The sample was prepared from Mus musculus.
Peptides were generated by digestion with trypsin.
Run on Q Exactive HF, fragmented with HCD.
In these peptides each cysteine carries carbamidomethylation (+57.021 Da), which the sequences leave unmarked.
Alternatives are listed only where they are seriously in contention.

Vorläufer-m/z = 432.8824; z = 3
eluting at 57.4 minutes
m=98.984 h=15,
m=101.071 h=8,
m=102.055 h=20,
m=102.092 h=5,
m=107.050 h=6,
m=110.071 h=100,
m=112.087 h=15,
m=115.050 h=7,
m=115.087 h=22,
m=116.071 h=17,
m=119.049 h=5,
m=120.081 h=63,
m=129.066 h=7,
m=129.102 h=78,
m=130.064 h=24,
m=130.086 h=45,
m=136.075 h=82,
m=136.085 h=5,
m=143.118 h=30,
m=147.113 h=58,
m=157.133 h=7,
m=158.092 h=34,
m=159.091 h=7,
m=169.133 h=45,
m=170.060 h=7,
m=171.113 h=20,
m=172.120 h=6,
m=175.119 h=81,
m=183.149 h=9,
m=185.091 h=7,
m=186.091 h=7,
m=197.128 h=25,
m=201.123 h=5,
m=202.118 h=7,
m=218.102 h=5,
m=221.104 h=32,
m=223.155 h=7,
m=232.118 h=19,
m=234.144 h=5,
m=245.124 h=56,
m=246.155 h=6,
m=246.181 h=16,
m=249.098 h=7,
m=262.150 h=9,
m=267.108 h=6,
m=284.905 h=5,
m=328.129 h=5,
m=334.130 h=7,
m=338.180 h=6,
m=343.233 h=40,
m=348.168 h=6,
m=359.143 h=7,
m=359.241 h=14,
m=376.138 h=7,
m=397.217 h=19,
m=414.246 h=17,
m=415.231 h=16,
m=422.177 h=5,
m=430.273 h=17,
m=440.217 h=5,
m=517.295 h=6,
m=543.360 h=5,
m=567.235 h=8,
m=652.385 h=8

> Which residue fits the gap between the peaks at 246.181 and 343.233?
The difference is 97.052, which corresponds to proline (P), residue mass 97.053.

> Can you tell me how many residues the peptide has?
A total of 11 residues.

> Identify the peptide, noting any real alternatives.
NWHEVNSSPVK
Confidence: almost certain, 99%

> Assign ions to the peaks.
110.07 (H immonium); 129.10 (y1-H2O); 147.11 (y1); 130.09 (y1-NH3); 343.23 (y3); 102.06 (E immonium); 246.18 (y2); 567.24 (b4); 159.09 (W immonium); 172.12 (y3++); 517.30 (y5)

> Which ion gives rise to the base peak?
The signal at m/z 110.071 is annotated H immonium: the immonium ion of histidine.

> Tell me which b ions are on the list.
b4.

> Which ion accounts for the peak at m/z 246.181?
m/z 246.181 represents y2, namely the last 2 residues (VK), charge 1+.